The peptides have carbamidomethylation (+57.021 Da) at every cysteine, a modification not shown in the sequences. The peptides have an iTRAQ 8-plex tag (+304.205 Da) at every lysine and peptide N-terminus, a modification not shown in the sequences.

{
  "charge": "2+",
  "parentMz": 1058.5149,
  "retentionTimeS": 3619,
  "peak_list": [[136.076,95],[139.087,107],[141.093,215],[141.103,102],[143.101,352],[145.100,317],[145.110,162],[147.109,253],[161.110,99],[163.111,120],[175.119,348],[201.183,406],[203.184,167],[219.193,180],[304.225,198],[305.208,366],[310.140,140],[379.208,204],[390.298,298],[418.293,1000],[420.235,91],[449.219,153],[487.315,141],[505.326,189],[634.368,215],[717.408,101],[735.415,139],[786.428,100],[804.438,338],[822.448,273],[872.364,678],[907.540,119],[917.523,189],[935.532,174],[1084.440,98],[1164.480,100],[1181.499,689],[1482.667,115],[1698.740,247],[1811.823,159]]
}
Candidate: not identified

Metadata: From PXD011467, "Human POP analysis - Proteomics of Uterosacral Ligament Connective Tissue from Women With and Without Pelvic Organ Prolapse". Taxonomy: Homo sapiens. Experimental condition: material: uterosacral ligament connective tissue. Cleavage enzyme: trypsin. Measured on Q Exactive.